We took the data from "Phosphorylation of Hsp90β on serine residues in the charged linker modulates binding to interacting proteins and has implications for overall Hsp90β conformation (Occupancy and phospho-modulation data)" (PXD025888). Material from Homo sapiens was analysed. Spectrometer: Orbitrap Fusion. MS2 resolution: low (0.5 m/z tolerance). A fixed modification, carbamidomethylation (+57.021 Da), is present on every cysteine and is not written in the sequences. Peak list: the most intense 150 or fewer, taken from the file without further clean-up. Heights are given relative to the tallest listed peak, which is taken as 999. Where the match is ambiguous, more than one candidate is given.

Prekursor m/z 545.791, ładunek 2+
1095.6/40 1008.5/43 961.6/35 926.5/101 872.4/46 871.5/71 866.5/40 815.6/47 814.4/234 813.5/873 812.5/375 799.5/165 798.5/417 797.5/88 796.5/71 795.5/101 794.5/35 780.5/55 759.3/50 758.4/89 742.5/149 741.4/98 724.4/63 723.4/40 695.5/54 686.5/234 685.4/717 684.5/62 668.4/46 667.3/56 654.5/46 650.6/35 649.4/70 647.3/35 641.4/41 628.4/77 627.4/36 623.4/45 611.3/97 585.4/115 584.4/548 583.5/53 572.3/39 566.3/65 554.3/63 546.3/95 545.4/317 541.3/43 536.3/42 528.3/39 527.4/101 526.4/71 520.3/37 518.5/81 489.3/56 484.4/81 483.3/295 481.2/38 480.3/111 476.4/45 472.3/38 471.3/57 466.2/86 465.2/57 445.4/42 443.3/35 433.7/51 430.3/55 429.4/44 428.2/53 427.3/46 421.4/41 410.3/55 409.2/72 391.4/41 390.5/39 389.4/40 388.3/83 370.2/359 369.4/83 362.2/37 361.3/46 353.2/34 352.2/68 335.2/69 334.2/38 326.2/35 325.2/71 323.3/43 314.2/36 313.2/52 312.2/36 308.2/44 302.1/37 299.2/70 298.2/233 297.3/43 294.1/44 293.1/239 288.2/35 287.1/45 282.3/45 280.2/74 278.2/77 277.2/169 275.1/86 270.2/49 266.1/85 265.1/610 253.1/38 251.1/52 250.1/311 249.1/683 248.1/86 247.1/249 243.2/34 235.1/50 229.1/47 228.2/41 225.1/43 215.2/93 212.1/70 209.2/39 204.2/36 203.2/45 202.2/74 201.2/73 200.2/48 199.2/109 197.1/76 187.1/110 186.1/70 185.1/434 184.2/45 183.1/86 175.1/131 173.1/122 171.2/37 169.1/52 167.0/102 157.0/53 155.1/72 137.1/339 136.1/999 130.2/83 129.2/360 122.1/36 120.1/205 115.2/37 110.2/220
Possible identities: {"EYLTTLGQR[+10.0083]": "very strong, 99%"}
PTMs: a heavy SILAC label on R9; Molecular formula: C41[13C]6H77N9[15N]4O16; Calculated monoisotopic mass: 1089.5694 Da; Share of listed intensity explained: 34%; Bonds covered: 8 of 8; Protein: ATP-dependent RNA helicase DHX30 (DHX30, Q7L2E3); Residues: 865-873; Species: Homo sapiens; Order taken from the database: none
Fragment assignments:
136.1	Y immonium
167.0	y1-H2O+
185.1	y1+
265.1	a2+
275.1	b2-H2O+
293.1	b2+
313.2	y2+
352.2	y3-H2O+
370.2	y3+
388.3	b3-H2O+
466.2	y4-NH3+
483.3	y4+
484.4	y4+ 13C
489.3	b4-H2O+
566.3	y5-H2O+
584.4	y5+
585.4	y5+ 13C
685.4	y6+
686.5	y6+ 13C
798.5	y7+
799.5	y7+ 13C
961.6	y8+